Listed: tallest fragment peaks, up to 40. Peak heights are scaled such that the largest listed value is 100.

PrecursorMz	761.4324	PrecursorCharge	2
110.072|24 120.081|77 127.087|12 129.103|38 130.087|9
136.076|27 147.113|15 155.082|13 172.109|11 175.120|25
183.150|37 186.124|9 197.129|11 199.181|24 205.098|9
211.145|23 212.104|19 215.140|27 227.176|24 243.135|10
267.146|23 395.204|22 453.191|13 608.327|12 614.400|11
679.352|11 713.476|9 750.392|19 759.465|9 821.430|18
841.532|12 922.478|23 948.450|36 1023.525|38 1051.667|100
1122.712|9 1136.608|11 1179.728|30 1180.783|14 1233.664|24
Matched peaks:
  175.120 y1 +R
  614.400 y6
  713.476 y7 +V
  841.532 y8 +Q
  1051.667 y10 +PL
  1122.712 y11 +A
  1179.728 y12 +G
  155.082 b2 +GP
  212.104 b3 +G
  453.191 b6-H2O
  127.087 a2
Proposed peptide: GPGMGAPLQVAAVVVR
Certainty: 99%
Lower-ranked matches: none in contention
Calculated mass: 1520.8497 Da
Intensity explained: 29%
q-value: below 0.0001
Stretches of unproven order: G1-P2, P7-L8, A11-V15

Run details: Peptides were generated by digestion with trypsin. Fragmentation was done with HCD.